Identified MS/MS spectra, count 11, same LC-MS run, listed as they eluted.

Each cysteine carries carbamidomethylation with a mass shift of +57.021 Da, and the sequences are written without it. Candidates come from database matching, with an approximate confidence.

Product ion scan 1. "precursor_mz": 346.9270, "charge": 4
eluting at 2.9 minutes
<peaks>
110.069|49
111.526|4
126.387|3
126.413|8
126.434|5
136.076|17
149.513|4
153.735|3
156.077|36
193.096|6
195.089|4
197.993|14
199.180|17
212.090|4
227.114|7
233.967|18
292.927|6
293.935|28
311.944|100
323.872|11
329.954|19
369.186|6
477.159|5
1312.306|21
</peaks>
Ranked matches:
1) LIGYHGHTHAAAH: very likely
Theoretical neutral mass: 1383.6796 Da | Source protein: Uncharacterized protein (SMACR_01327, A0A8S8ZUZ6) | Neutral mass: 1383.679 Da
Peak annotations:
H immonium: 110.069
Y immonium: 136.076
y1: 156.077
a2: 199.180
y2: 227.114
y4: 369.186

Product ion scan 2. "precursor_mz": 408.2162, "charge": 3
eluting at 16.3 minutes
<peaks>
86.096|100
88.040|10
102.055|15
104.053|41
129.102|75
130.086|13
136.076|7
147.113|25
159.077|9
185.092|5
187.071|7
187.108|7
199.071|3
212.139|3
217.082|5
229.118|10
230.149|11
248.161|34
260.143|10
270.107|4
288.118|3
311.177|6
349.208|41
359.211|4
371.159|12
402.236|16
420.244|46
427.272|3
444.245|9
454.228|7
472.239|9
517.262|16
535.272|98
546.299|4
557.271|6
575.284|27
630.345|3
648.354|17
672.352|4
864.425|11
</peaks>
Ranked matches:
1) MKVSELDATTK: near certain
Theoretical neutral mass: 1221.6275 Da | Source protein: Fumarate reductase (SMACR_07424, A0A8S8ZMB7) | Neutral mass: 1221.627 Da
Peak annotations:
L/I immonium: 86.096
D immonium: 88.040
E immonium: 102.055
M immonium: 104.053
y1-H2O: 129.102
y1-NH3: 130.086
y1: 147.113
internal-DA-CO: 159.077
internal-DA: 187.071
internal-VS: 187.108
internal-SE-H2O: 199.071
internal-SE: 217.082
internal-LD: 229.118
y2-H2O: 230.149
y2: 248.161
b2: 260.143
internal-DAT-H2O: 270.107
internal-DAT: 288.118
y3: 349.208
b3: 359.211
y4-H2O: 402.236
y4: 420.244
internal-KVSE: 444.245
y5-H2O: 517.262
y5: 535.272
y10++: 546.299
b5-H2O: 557.271
b5: 575.284
y6-H2O: 630.345
y6: 648.354
y8: 864.425

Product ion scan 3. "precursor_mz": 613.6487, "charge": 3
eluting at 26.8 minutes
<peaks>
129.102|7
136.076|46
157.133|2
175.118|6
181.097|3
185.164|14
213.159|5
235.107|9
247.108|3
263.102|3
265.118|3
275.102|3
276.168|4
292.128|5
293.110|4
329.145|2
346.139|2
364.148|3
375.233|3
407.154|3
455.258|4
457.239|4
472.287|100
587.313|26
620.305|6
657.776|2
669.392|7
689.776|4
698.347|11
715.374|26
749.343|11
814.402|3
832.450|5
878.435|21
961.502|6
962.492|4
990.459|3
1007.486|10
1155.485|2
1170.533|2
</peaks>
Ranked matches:
1) IVKQEAYEYQDPVTR: near certain
Theoretical neutral mass: 1837.9210 Da | Source protein: Eukaryotic translation initiation factor 3 subunit E (INT6, A0A8S9A3I4) | Neutral mass: 1837.924 Da
Peak annotations:
Y immonium: 136.076
y1: 175.118
a2: 185.164
b2: 213.159
internal-AY: 235.107
internal-YE-CO: 265.118
internal-YE-H2O: 275.102
y2: 276.168
internal-YQ: 292.128
internal-YE: 293.110
internal-QEA: 329.145
internal-EAY-H2O: 346.139
internal-EAY: 364.148
y3: 375.233
internal-YQD: 407.154
y4-NH3: 455.258
internal-KQEA: 457.239
y4: 472.287
y5: 587.313
b6: 669.392
y6-NH3: 698.347
y6: 715.374
b7: 832.450
y7: 878.435
b8: 961.502
y8-NH3: 990.459
y8: 1007.486
y9: 1170.533

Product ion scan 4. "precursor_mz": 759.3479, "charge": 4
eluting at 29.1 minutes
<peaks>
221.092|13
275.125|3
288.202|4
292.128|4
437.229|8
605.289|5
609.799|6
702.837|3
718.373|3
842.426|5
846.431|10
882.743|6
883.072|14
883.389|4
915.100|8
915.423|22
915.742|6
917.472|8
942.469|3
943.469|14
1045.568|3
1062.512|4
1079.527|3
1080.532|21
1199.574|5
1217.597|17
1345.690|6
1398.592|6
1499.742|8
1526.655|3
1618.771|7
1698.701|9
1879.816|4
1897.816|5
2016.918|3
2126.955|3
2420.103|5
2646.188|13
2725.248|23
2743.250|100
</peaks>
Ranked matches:
1) GYAPPEFQQSSSHGTDGAGDKAGAINGTEGK: very likely
Theoretical neutral mass: 3033.3700 Da | Source protein: Peptidase C15, pyroglutamyl peptidase I-like protein (SMACR_05193, A0A8S8ZQV3) | Neutral mass: 3033.362 Da
Peak annotations:
b2: 221.092
b3: 292.128
y6: 605.289
y7: 718.373
y9: 846.431
y27+++: 882.743
y27+++ iso1: 883.072
y28+++: 915.100
y10: 917.472
y11: 1045.568
y13: 1217.597
y15: 1345.690
b13-H2O: 1398.592
y18: 1618.771
y22: 2016.918
y23-H2O: 2126.955
y25: 2420.103
y27: 2646.188
y28-H2O: 2725.248
y28: 2743.250

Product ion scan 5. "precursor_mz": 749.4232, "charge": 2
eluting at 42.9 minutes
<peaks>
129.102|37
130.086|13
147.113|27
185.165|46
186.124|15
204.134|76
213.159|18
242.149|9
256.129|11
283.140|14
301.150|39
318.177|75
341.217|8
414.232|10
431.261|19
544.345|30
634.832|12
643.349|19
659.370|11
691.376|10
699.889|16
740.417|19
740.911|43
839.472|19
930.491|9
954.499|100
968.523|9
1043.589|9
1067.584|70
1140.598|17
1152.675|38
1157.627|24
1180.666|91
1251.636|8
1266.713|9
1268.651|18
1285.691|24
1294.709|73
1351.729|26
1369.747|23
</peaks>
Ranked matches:
1) VLQNLRDDLLNGK: near certain
Theoretical neutral mass: 1496.8311 Da | Source protein: TauD/TfdA-like domain-containing protein (SMACR_02737, A0A8S9A6P8) | Neutral mass: 1496.832 Da
Peak annotations:
y1-H2O: 129.102
y1-NH3: 130.086
y1: 147.113
a2: 185.165
y2-H2O: 186.124
y2: 204.134
b2: 213.159
internal-LQ: 242.149
y3-NH3: 301.150
y3: 318.177
b3: 341.217
y4-NH3: 414.232
y4: 431.261
y5: 544.345
y11-NH3++: 634.832
y11++: 643.349
y6: 659.370
y12-NH3++: 691.376
y12++: 699.889
precursor-H2O++: 740.417
precursor-NH3++: 740.911
b7: 839.472
y8: 930.491
b8: 954.499
y9: 1043.589
b9: 1067.584
y10-NH3: 1140.598
a10: 1152.675
y10: 1157.627
b10: 1180.666
a11: 1266.713
y11-NH3: 1268.651
y11: 1285.691
b11: 1294.709
b12: 1351.729

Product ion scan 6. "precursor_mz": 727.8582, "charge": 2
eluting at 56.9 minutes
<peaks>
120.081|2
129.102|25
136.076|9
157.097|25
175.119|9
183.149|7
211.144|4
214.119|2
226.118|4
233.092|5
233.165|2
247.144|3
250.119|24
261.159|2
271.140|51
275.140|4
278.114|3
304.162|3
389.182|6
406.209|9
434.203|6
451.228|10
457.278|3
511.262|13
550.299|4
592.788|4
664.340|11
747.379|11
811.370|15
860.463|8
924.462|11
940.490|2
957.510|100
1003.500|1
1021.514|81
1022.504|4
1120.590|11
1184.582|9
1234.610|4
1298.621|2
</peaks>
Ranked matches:
1) GVNYPIM(ox)NVFER: near certain
Theoretical neutral mass: 1453.7024 Da | Source protein: ethanolamine-phosphate cytidylyltransferase (SMACR_05597, A0A8S8ZIR5) | Neutral mass: 1453.702 Da
Peak annotations:
F immonium: 120.081
a2: 129.102
Y immonium: 136.076
b2: 157.097
y1: 175.119
internal-PI-CO: 183.149
internal-PI: 211.144
internal-VN: 214.119
internal-VF: 247.144
internal-NY-CO: 250.119
b3: 271.140
internal-NY: 278.114
y2: 304.162
a4: 406.209
b4: 434.203
y3: 451.228
y8++: 511.262
y4: 550.299
y9++: 592.788
y5: 664.340
y6-CH4SO: 747.379
y6: 811.370
y7-CH4SO: 860.463
y7: 924.462
b9-CH4SO: 940.490
y8-CH4SO: 957.510
y8-H2O: 1003.500
y8: 1021.514
y9: 1184.582
y10: 1298.621

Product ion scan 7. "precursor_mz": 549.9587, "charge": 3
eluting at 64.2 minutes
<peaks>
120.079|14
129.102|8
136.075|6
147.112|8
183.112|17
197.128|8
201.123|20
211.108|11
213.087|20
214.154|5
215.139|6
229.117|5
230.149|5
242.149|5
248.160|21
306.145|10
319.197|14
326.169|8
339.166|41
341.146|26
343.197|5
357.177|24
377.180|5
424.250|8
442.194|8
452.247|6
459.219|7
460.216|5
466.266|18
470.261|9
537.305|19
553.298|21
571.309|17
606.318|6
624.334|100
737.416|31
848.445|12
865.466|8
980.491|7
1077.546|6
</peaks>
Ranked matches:
1) EVQITPDQISAFATK: near certain
Theoretical neutral mass: 1646.8516 Da | Source protein: TFIID subunit TAF5 NTD2 domain-containing protein (SMACR_04450, A0A8S8ZYJ8) | Neutral mass: 1646.854 Da
Peak annotations:
F immonium: 120.079
y1-H2O: 129.102
y1: 147.112
internal-IT-H2O: 197.128
a2: 201.123
b2-H2O: 211.108
internal-PD: 213.087
internal-QI-CO: 214.154
internal-IT: 215.139
b2: 229.117
y2-H2O: 230.149
internal-QI: 242.149
y2: 248.160
internal-SAF: 306.145
y3: 319.197
b3-H2O: 339.166
internal-PDQ: 341.146
internal-QIT: 343.197
b3: 357.177
internal-SAFA: 377.180
internal-TPDQ: 442.194
b4-H2O: 452.247
y4: 466.266
b4: 470.261
y5: 537.305
b5-H2O: 553.298
b5: 571.309
y6-H2O: 606.318
y6: 624.334
y7: 737.416
y8-NH3: 848.445
y8: 865.466
y9: 980.491
y10: 1077.546

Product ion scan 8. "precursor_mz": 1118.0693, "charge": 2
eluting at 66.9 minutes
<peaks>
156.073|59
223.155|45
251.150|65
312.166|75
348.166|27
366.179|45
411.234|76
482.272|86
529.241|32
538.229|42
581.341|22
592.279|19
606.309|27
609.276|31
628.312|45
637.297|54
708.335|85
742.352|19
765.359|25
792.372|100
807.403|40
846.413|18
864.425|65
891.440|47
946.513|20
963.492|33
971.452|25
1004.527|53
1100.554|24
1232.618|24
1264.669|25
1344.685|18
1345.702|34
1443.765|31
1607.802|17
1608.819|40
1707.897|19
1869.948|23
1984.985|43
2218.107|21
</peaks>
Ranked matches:
1) HLDYVNTQFLLVGESSGVEK: near certain
Theoretical neutral mass: 2234.1219 Da | Source protein: BTB domain transcription factor (SMACR_00291, A0A8S9A470) | Neutral mass: 2234.124 Da
Peak annotations:
a2: 223.155
b2: 251.150
b3-H2O: 348.166
b3: 366.179
b4: 529.241
y6: 606.309
b5: 628.312
b6: 742.352
y8: 792.372
y9: 891.440
b8: 971.452
y10: 1004.527
y12: 1264.669
b11: 1344.685
b12: 1443.765
y17: 1869.948
y18: 1984.985

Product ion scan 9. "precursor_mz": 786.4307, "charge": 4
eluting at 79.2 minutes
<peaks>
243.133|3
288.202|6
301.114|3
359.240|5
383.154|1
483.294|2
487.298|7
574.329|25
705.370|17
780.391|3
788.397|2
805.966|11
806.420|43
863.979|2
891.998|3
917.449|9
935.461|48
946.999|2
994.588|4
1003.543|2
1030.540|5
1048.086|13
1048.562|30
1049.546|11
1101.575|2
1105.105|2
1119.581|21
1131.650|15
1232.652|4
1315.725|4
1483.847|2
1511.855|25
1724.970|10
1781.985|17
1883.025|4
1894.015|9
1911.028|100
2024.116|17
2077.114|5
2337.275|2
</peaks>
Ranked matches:
1) KPLGSPTSLLHPSPVVNGEIAIETMSQALR: near certain
Theoretical neutral mass: 3141.6856 Da | Source protein: Uncharacterized protein (SMACR_04373, A0A8S8ZHL8) | Neutral mass: 3141.694 Da
Peak annotations:
internal-EI: 243.133
y2: 288.202
internal-NGE: 301.114
y3: 359.240
b5: 483.294
y4: 487.298
y5: 574.329
y6: 705.370
b16++: 805.966
y7: 806.420
y8-H2O: 917.449
y8: 935.461
b10: 994.588
y9-H2O: 1030.540
b21++: 1048.086
y10-H2O: 1101.575
y10: 1119.581
b11: 1131.650
b13: 1315.725
b15: 1511.855
b17: 1724.970
b18: 1781.985
a19: 1883.025
b19-NH3: 1894.015
b19: 1911.028
b20: 2024.116
b23: 2337.275

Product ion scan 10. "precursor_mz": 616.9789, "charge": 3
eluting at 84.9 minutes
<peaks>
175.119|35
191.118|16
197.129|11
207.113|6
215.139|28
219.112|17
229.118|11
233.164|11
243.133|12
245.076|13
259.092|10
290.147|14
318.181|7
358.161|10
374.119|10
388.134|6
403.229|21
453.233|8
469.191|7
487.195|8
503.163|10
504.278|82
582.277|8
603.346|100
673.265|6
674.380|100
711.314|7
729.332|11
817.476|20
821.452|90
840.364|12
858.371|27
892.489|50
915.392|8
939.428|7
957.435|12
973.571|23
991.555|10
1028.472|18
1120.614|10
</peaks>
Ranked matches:
1) EILDEEEVAFAVTLDR: near certain
Theoretical neutral mass: 1847.9153 Da | Source protein: Alanine--tRNA ligase (ALA1, A0A8S8ZG11) | Neutral mass: 1847.915 Da
Peak annotations:
y1: 175.119
internal-AF-CO: 191.118
a2: 215.139
internal-AF: 219.112
internal-LD: 229.118
b2: 243.133
internal-DE: 245.076
internal-EE: 259.092
y2: 290.147
internal-VAF: 318.181
internal-LDE: 358.161
internal-DEE: 374.119
internal-EEE: 388.134
y3: 403.229
b4-H2O: 453.233
internal-DEEE: 503.163
y4: 504.278
b5-H2O: 582.277
y5: 603.346
y6: 674.380
b6-H2O: 711.314
b6: 729.332
y7: 821.452
b7-H2O: 840.364
b7: 858.371
y8: 892.489
b8-H2O: 939.428
b8: 957.435
y9: 991.555
b9: 1028.472

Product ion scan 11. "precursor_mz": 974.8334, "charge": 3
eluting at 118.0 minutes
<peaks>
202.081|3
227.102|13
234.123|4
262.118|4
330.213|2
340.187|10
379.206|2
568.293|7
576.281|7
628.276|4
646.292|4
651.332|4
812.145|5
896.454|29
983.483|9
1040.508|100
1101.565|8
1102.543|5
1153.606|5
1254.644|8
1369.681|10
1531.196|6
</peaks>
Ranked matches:
1) NFSNLSPELVPEILDTIGSPLQYGYR: very likely
Theoretical neutral mass: 2921.4811 Da | Source protein: tRNA (uracil(54)-C(5))-methyltransferase (SMACR_06771, A0A8S8ZRM9) | Neutral mass: 2921.478 Da
Peak annotations:
internal-SN: 202.081
internal-PE: 227.102
a2: 234.123
b2: 262.118
internal-PEL: 340.187
y10-H2O++: 568.293
b5: 576.281
b6-NH3: 646.292
y7: 896.454
y8: 983.483
y9: 1040.508
b10: 1101.565
y10: 1153.606
y11: 1254.644
y12: 1369.681

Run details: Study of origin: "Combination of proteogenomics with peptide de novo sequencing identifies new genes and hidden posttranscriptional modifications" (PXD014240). Organism of origin: Sordaria macrospora. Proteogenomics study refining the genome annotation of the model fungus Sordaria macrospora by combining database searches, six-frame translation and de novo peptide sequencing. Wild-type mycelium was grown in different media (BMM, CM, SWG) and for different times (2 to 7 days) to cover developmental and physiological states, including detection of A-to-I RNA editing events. Conditions of this sample: strain: R19027 (wild type); genotype: wild type; genome: PRJNA391581; material: mycelium; time: 7 days; medium: BMM liquid medium; method: trypsin digestion, pH 8. Digestion was done with trypsin.